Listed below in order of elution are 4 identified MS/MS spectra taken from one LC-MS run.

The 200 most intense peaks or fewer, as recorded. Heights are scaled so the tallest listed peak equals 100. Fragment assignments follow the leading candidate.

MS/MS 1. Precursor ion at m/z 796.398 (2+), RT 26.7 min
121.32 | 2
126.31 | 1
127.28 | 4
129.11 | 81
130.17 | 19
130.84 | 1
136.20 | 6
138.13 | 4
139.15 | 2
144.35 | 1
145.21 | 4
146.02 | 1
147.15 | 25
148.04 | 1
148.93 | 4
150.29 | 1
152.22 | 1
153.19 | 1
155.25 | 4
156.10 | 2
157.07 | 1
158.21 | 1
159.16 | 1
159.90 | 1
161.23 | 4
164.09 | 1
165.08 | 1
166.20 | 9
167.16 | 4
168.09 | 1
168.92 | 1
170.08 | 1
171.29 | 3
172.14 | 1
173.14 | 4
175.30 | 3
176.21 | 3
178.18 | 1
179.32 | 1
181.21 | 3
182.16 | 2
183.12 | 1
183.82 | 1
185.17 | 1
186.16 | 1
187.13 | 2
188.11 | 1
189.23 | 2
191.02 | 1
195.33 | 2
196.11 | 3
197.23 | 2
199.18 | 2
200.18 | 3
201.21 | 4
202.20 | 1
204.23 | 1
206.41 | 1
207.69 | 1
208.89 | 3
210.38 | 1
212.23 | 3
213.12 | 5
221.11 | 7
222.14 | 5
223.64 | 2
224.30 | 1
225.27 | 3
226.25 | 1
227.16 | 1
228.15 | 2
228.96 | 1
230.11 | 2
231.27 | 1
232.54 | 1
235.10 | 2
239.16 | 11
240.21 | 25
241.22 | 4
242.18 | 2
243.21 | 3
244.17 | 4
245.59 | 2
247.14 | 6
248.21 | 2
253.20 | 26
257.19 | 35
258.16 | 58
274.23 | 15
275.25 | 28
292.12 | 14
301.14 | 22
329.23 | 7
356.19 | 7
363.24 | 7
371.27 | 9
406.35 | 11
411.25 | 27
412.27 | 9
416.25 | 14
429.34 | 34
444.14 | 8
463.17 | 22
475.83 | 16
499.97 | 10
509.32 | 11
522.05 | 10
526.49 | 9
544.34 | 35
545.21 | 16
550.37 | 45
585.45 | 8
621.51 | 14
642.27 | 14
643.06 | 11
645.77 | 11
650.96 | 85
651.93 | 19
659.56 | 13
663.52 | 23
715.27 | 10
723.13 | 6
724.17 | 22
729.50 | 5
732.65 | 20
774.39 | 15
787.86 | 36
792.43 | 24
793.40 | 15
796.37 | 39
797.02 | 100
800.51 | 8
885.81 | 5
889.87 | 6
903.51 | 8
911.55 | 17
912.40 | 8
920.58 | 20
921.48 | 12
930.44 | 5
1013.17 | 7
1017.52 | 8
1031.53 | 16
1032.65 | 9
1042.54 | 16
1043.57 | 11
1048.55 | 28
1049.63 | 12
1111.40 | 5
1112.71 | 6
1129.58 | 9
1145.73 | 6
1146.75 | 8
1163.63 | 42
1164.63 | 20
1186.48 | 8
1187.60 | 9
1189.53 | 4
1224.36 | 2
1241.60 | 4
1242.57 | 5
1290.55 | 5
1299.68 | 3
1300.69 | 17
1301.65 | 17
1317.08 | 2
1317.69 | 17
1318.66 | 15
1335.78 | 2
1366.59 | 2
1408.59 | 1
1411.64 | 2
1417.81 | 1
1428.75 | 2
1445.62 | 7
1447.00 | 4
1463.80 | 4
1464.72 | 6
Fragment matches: 147.15 (y1 +K), 275.25 (y2 +Q), 406.35 (y3 +M), 463.17 (y4 +G), 550.37 (y5 +S), 663.52 (y6 +L), 792.43 (y7 +E), 920.58 (y8 +K), 1048.55 (y9 +Q), 1163.63 (y10 +D), 1300.69 (y11 +H), 650.96 (y11++), 1463.80 (y12 +Y), 732.65 (y12++), 292.12 (b2 +KY), 429.34 (b3 +H), 544.34 (b4 +D), 800.51 (b6 +QK), 1042.54 (b8 +EL), 1129.58 (b9 +S), 1317.69 (b11 +GM), 659.56 (b11++), 129.11 (y1-H2O), 257.19 (y2-H2O), 903.51 (y8-NH3), 1145.73 (y10-H2O), 274.23 (b2-H2O), 411.25 (b3-H2O), 911.55 (b7-H2O), 1112.71 (b9-NH3), 1299.68 (b11-H2O), 1428.75 (b12-NH3), 787.86 (parent-H2O++), 136.20 (imm(Y)), 545.21 (b4 isotope), 793.40 (y7 isotope), 912.40 (b7-H2O isotope), 921.48 (y8 isotope), 1043.57 (b8 isotope), 1049.63 (y9 isotope), 1164.63 (y10 isotope), 1301.65 (y11 isotope), 1318.66 (b11 isotope)
Likeliest peptide: KYHDQKELSGMQK - 0.99
PTMs: none; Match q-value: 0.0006

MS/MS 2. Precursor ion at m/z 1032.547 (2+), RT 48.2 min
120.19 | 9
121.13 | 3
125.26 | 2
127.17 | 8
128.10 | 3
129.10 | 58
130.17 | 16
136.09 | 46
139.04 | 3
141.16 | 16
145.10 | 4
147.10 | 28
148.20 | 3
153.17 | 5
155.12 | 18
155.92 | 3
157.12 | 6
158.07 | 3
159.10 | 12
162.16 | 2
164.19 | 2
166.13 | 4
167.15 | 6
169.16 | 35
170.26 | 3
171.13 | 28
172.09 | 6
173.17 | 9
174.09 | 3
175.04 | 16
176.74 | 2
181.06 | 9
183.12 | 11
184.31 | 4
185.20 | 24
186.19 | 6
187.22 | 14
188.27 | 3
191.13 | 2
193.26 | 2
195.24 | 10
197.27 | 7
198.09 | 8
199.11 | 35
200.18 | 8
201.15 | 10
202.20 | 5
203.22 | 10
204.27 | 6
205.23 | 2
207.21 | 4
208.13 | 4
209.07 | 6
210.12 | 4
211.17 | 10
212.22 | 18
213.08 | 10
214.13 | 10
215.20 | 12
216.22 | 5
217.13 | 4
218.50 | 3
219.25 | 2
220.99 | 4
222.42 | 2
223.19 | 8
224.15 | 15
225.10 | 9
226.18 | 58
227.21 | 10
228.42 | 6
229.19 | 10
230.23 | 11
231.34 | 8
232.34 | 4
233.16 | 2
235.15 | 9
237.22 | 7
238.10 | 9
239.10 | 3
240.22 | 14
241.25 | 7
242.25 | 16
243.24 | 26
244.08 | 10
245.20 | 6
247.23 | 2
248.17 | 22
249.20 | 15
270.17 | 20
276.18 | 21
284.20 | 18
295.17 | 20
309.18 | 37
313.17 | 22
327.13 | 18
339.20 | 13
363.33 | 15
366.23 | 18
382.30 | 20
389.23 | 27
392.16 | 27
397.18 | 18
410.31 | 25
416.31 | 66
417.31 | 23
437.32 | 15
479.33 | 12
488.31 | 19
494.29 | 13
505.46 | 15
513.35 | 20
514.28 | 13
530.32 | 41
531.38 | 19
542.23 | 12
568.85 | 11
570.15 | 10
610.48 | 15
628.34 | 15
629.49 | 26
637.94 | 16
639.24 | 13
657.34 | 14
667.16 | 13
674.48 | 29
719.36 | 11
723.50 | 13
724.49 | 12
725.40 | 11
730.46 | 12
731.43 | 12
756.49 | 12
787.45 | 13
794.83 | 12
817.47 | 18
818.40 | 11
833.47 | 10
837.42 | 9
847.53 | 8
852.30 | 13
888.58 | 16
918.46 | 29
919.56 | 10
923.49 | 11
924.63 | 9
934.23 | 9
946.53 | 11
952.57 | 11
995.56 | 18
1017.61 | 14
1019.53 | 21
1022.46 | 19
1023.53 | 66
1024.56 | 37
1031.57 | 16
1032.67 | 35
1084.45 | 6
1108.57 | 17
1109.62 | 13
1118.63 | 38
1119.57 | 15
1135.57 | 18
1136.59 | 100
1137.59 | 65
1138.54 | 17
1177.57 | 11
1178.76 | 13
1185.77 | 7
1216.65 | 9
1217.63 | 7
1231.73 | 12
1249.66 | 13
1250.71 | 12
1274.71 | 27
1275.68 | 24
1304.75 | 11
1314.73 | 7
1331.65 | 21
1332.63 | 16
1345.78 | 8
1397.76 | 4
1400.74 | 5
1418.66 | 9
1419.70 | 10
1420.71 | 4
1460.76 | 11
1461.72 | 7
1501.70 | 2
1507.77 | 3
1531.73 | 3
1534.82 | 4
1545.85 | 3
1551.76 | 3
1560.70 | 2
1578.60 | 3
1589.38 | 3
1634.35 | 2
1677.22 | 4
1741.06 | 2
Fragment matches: 147.10 (y1 +K), 276.18 (y2 +E), 389.23 (y3 +L), 488.31 (y4 +V), 674.48 (y6 +GE), 787.45 (y7 +L), 888.58 (y8 +T), 1017.61 (y9 +E), 1118.63 (y10 +T), 1231.73 (y11 +I), 1345.78 (y12 +N), 1460.76 (y13 +D), 199.11 (b2 +VV), 719.36 (b6), 833.47 (b7 +N), 946.53 (b8 +I), 129.10 (y1-H2O), 657.34 (y6-NH3), 181.06 (b2-H2O), 171.13 (a2), 918.46 (a8), 1023.53 (parent-H2O++), 136.09 (imm(Y)), 1119.57 (y10 isotope), 1461.72 (y13 isotope)
Likeliest peptide: VVYNKDNITETLGEVLEK - 0.99
PTMs: none; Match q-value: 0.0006

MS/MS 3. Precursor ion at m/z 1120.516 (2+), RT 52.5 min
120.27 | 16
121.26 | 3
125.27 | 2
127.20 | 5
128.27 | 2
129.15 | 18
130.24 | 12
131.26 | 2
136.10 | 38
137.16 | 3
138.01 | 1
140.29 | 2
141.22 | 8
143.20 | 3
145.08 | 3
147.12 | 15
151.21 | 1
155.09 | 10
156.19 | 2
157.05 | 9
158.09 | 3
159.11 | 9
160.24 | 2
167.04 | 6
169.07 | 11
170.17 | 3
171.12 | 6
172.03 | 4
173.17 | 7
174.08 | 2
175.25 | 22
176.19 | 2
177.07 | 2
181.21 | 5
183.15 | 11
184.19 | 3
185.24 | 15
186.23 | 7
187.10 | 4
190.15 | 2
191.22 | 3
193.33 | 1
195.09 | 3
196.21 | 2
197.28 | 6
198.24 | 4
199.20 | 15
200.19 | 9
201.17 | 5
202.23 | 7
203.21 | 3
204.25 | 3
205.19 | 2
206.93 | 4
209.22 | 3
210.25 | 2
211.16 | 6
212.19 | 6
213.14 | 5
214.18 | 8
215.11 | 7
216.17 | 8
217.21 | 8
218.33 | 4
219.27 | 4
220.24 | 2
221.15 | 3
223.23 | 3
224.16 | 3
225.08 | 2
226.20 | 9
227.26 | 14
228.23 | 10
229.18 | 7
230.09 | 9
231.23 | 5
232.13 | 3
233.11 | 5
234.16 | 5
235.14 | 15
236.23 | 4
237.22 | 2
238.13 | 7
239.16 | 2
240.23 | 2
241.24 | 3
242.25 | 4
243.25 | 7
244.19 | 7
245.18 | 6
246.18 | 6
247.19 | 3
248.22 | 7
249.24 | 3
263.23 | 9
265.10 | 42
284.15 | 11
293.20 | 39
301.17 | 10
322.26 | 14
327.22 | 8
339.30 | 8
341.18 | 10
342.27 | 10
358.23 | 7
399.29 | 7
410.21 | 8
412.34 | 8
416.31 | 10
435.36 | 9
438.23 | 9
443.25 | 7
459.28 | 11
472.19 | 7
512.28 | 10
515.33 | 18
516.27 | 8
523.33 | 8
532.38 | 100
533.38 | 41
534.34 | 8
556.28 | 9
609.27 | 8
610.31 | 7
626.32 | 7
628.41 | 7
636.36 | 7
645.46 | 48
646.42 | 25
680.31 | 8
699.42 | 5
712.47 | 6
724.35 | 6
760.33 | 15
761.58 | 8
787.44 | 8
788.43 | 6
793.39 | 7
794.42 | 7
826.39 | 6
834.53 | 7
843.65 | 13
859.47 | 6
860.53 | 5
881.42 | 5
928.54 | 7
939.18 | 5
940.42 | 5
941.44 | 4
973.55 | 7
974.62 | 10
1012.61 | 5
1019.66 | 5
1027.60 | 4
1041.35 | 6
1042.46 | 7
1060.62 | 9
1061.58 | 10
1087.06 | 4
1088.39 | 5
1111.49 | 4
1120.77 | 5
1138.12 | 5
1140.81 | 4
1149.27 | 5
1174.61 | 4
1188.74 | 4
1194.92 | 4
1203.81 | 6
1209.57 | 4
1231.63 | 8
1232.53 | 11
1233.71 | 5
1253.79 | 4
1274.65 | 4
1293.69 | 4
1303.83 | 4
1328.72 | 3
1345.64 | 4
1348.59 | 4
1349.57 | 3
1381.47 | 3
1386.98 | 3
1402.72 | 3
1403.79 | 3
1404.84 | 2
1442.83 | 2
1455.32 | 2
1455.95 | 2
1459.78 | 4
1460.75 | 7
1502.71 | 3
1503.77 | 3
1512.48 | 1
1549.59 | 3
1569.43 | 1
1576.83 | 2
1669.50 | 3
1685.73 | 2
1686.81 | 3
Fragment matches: 175.25 (y1 +R), 322.26 (y2 +F), 435.36 (y3 +L), 532.38 (y4 +P), 645.46 (y5 +I), 859.47 (y7 +VD), 973.55 (y8 +N), 1060.62 (y9 +S), 1174.61 (y10 +N), 1231.63 (y11 +G), 1402.72 (y13 +GN), 1459.78 (y14 +G), 843.65 (y16++ +PE), 974.62 (y18++ +FD), 293.20 (b2 +YE), 515.33 (y4-NH3), 628.41 (y5-NH3), 1328.72 (y12-NH3), 265.10 (a2), 412.34 (a3), 120.27 (imm(F)), 516.27 (y4-NH3 isotope), 533.38 (y4 isotope), 646.42 (y5 isotope), 1403.79 (y13 isotope)
Likeliest peptide: YEFDPEGGNGNSNVDIPLFR - 0.99
PTMs: none; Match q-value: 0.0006

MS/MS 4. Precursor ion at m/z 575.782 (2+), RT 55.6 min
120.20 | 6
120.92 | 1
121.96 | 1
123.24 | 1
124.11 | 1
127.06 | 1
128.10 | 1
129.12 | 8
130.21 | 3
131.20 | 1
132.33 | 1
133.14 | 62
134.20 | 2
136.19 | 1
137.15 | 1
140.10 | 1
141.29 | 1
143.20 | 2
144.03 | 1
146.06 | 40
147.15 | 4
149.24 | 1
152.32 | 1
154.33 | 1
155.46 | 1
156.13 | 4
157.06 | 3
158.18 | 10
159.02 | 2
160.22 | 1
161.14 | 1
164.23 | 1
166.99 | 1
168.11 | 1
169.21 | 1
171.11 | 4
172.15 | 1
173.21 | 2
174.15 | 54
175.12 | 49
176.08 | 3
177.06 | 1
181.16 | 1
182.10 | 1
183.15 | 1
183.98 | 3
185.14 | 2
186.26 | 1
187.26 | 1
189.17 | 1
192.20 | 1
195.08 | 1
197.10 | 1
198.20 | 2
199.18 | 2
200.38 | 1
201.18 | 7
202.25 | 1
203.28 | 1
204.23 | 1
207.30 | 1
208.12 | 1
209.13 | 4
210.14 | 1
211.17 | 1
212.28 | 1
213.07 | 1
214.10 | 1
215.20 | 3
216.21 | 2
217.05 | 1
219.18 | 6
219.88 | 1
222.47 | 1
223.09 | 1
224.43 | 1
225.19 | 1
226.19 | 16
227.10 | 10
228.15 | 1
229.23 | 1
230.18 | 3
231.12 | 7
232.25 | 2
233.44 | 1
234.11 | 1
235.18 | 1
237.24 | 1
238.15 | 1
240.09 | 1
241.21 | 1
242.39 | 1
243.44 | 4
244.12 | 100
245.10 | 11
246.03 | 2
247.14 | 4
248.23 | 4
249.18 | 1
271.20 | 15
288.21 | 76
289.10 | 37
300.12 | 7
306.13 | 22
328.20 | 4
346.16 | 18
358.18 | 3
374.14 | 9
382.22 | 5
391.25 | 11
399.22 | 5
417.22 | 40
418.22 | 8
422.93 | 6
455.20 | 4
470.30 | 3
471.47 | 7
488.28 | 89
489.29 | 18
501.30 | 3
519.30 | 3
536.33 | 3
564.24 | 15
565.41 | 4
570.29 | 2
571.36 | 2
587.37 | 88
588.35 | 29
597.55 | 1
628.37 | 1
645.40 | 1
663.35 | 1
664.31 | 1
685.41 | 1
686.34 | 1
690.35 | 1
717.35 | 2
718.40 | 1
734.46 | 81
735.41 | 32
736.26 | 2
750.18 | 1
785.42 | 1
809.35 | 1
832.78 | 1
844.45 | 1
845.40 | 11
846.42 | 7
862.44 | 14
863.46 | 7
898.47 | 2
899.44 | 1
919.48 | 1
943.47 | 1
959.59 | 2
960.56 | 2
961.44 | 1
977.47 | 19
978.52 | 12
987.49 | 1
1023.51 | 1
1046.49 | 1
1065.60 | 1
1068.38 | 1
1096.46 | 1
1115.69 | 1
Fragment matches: 288.21 (y2 +IR), 417.22 (y3 +E), 488.28 (y4 +A), 587.37 (y5 +V), 734.46 (y6 +F), 862.44 (y7 +Q), 977.47 (y8 +D), 174.15 (b1 +[Acetyl]-M), 564.24 (b4 +DQF), 158.18 (y1-NH3), 470.30 (y4-H2O), 960.56 (y8-NH3), 845.40 (b7-H2O), 146.06 (a1), 271.20 (y2-NH3 or b2-H2O), 120.20 (imm(F)), 418.22 (y3 isotope), 565.41 (b4 isotope), 588.35 (y5 isotope), 735.41 (y6 isotope), 961.44 (y8-NH3 isotope), 978.52 (y8 isotope)
Likeliest peptide: [Acetyl]-MDQFVAEIR - 0.99
PTMs: acetylation on the N-terminus; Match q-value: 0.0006

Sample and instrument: Sample organism: Flavobacterium sp. 316. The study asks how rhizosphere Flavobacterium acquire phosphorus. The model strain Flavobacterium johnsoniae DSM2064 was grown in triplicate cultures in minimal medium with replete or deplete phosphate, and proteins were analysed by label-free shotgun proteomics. Cultures in Minimal A medium (glucose) with 1.4 mM or 50 µM KH2PO4, harvested mid-exponential (~18 h); tryptic peptides, nanoLC reversed phase C18 (PepMap), Orbitrap Fusion, HCD with ion trap MS2, label-free quantification (MaxQuant). Sample details: strain: DSM2064 (UW101); treatment: phosphate deplete; dose: 50 µM KH2PO4; medium: Minimal A medium with glucose. The sample was digested using trypsin. Data acquired on Orbitrap Fusion ETD. Fragments were measured at unit resolution, so match them within 0.5 m/z.